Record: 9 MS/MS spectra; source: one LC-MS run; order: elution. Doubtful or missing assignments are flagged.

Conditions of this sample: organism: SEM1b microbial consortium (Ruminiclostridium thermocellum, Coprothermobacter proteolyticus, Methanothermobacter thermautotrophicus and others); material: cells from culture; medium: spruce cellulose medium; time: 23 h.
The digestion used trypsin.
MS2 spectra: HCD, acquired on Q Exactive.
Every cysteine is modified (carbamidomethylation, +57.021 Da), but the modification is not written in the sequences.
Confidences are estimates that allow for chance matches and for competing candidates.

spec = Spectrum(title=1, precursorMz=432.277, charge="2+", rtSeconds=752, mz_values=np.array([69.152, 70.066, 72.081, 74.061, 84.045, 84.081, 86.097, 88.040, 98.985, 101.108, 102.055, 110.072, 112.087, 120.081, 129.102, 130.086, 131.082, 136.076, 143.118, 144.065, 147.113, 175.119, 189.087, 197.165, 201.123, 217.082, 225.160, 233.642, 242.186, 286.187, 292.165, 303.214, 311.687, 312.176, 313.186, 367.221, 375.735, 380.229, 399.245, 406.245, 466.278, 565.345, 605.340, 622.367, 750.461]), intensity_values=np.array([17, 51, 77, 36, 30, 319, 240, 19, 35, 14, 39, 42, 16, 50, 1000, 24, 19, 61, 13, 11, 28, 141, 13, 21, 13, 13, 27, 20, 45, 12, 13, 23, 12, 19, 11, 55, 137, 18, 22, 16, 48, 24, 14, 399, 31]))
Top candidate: LKGVYKR [98%]
Peak assignments:
- 175.119: y1+
- 303.214: y2+
- 466.278: y3+
- 565.345: y4+
- 622.367: y5+
- 311.687: y5++
- 750.461: y6+
- 375.735: y6++
- 242.186: b2+
- 286.187: y2-NH3+
- 605.340: y5-NH3+
- 367.221: y6-NH3++
- 225.160: b2-NH3+
- 292.165: int. YK
- 72.081: immonium V
- 84.081: immonium K-NH3
- 86.097: immonium L/I
- 101.108: immonium K
- 112.087: immonium R-NH3
- 136.076: immonium Y

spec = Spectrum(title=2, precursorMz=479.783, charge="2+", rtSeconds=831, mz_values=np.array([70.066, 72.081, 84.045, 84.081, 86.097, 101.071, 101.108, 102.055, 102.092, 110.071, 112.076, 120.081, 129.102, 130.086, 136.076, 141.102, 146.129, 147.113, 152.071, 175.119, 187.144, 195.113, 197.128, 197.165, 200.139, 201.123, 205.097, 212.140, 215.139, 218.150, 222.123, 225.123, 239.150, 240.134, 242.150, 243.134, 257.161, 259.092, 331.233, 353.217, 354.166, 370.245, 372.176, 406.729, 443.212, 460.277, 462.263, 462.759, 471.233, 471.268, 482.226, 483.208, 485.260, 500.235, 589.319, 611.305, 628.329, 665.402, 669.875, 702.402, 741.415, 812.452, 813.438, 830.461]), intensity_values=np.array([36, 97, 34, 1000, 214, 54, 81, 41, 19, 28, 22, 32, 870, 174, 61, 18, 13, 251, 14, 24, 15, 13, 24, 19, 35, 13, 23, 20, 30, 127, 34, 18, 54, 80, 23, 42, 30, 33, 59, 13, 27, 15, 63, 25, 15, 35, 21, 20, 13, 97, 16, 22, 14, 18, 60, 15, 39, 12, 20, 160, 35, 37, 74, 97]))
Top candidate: QKIEEIAK [65%] or QKEIEIAK [10%]
Peak assignments under the best match:
- 147.113: y1+
- 218.150: y2+
- 331.233: y3+
- 460.277: y4+
- 589.319: y5+
- 702.402: y6+
- 257.161: b2+
- 370.245: b3+
- 628.329: b5+
- 741.415: b6+
- 812.452: b7+
- 406.729: b7++
- 129.102: y1-H2O+
- 130.086: y1-NH3+
- 200.139: y2-H2O+
- 201.123: y2-NH3+
- 239.150: b2-H2O+
- 240.134: b2-NH3+
- 353.217: b3-NH3+
- 611.305: b5-NH3+
- 101.071: a1+
- 471.268: p-NH3++
- 354.166: int. IEE-H2O
- 372.176: int. IEE
- 443.212: int. EEIA
- 485.260: int. IEEI
- 84.045: immonium E-H2O
- 84.081: immonium K-NH3
- 86.097: immonium L/I
- 101.108: immonium K
- 102.055: immonium E

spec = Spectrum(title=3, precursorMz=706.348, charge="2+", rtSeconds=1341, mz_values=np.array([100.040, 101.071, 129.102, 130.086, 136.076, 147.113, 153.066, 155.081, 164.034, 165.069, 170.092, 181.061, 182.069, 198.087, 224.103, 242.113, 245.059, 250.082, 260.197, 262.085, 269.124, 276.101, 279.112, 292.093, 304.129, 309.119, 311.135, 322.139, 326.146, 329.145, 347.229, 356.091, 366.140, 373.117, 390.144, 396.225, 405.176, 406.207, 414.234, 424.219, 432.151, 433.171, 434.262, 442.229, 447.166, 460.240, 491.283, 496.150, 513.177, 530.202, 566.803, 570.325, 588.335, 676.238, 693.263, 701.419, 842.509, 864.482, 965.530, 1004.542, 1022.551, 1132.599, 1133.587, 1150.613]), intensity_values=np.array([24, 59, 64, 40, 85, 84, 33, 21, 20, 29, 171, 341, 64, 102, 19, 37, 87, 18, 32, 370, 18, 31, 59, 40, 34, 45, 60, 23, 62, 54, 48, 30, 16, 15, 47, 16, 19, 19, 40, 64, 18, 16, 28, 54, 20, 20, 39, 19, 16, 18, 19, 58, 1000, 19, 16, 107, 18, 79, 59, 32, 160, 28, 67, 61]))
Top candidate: unassigned

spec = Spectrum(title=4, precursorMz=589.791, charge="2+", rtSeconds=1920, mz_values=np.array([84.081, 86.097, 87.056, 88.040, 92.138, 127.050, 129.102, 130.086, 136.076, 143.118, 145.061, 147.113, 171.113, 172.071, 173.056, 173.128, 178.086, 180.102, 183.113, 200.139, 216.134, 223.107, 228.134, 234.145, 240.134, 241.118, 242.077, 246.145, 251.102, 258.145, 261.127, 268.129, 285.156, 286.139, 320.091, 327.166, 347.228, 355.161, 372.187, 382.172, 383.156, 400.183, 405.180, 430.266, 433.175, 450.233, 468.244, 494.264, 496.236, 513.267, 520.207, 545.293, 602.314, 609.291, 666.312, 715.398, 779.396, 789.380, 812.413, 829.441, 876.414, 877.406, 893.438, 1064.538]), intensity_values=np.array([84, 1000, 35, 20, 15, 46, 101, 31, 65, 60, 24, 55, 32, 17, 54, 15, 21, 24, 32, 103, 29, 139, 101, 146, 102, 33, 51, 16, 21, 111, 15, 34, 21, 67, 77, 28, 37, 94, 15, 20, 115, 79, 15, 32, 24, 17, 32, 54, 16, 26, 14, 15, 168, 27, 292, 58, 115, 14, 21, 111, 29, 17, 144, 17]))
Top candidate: unknown

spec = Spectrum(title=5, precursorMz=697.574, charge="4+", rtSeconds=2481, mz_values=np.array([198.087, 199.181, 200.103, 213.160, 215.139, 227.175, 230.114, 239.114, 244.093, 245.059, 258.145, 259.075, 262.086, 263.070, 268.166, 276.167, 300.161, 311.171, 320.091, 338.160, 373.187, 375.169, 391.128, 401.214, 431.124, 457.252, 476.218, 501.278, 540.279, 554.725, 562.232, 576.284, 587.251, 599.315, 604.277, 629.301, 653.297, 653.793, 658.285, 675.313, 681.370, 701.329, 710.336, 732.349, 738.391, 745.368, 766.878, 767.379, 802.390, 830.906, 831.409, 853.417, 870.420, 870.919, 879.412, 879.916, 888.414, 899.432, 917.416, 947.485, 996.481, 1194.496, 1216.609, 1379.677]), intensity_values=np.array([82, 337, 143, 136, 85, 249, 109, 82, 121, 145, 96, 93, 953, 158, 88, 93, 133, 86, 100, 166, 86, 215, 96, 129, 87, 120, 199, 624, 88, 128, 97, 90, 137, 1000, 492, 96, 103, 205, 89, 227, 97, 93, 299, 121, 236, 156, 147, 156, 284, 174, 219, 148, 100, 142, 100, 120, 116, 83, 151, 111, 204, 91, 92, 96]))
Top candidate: unidentified

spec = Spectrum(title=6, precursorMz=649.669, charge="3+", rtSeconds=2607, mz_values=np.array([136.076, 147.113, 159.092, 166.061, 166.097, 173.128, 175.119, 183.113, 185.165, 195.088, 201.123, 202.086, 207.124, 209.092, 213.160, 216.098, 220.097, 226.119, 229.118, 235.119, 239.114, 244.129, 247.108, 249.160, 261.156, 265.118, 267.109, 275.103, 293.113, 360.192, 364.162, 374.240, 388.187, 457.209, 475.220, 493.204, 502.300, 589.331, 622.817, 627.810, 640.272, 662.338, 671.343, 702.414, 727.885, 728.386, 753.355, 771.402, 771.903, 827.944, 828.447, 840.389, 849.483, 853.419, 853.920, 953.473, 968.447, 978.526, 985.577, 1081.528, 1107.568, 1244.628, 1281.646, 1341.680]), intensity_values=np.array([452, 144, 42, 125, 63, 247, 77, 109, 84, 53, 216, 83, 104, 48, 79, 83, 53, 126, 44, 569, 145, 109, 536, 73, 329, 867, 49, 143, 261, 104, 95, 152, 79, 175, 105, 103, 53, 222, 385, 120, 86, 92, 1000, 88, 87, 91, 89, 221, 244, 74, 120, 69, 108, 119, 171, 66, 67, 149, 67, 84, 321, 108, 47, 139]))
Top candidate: unassigned

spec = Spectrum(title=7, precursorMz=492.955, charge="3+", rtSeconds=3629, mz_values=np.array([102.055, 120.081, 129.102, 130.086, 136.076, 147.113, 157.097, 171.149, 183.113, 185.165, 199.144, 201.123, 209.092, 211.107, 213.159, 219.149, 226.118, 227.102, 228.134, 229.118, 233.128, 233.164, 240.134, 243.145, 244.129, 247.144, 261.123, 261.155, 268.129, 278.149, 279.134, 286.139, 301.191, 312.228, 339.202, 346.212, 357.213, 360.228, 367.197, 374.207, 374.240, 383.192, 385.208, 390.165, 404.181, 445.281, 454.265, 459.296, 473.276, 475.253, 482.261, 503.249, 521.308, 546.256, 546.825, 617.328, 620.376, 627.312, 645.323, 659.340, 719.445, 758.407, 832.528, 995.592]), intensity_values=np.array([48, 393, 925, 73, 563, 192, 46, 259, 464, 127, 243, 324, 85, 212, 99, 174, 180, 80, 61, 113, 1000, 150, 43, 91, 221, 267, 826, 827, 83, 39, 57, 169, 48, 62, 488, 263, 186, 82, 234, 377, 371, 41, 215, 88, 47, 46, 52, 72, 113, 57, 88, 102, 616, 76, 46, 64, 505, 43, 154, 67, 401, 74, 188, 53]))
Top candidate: none found

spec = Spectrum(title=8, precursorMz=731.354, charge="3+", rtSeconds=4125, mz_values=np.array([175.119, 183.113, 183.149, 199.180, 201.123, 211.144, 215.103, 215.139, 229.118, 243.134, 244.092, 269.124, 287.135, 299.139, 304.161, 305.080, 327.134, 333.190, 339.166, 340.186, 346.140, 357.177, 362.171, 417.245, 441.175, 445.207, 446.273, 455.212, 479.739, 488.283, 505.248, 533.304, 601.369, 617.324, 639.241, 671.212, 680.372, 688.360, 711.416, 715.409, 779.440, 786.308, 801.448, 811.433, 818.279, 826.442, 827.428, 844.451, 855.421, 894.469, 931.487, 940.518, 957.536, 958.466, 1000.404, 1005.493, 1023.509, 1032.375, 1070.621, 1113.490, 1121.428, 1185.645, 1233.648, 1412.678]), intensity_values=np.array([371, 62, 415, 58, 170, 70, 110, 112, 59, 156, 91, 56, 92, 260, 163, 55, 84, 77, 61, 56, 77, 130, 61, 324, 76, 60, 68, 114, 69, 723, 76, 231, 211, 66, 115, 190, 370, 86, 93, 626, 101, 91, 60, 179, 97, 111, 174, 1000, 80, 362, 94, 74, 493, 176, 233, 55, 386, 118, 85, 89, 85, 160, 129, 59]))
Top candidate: unassigned

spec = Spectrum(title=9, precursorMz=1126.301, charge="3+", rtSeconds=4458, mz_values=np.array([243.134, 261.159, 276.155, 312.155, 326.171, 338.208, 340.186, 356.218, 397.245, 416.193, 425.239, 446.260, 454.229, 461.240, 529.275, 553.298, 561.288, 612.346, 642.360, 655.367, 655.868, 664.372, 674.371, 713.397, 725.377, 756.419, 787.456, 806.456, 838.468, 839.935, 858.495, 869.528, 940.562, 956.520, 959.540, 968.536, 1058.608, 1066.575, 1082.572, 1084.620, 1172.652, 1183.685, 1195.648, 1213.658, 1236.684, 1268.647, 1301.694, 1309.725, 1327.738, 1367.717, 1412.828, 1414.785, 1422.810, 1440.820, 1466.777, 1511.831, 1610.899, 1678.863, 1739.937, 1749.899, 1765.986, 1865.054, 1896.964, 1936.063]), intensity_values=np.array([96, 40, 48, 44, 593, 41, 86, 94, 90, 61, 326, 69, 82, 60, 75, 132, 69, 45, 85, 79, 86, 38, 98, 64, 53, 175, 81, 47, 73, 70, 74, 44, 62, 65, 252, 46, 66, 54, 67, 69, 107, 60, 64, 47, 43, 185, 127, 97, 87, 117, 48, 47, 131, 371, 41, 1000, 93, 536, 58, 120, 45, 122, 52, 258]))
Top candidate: no peptide assigned